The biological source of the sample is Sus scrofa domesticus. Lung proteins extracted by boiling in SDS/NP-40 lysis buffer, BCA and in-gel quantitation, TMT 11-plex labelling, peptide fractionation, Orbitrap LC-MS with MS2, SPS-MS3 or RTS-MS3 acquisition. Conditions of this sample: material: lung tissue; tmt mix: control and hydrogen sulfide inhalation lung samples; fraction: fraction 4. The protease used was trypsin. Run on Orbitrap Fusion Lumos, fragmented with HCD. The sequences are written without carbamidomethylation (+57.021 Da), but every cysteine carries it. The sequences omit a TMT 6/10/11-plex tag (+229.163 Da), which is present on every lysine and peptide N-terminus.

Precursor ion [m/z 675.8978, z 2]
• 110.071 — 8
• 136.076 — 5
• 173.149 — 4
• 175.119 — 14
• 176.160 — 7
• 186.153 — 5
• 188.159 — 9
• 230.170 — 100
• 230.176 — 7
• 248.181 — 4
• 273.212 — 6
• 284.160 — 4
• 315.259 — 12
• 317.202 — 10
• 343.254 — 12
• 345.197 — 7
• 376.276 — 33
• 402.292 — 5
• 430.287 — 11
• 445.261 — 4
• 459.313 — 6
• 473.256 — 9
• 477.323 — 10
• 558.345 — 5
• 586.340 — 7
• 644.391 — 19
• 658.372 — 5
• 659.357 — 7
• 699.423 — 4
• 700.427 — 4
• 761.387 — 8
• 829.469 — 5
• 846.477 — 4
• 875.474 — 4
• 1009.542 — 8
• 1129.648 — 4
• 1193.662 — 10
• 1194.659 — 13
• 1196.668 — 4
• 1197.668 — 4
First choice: LSEDSLTK (prob. 99%)
Formula: C53[13C]8H105N11[15N]2O20
Cleavages seen: 5 of 7
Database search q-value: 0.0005
Neutral mass: 1349.781 Da
Fragment ions:
* 230.170 = tag ion
* 376.276 = y1
* 343.254 = b1
* 315.259 = a1
* 430.287 = b2
* 477.323 = y2
* 761.387 = b5
* 459.313 = y2-18
* 402.292 = a2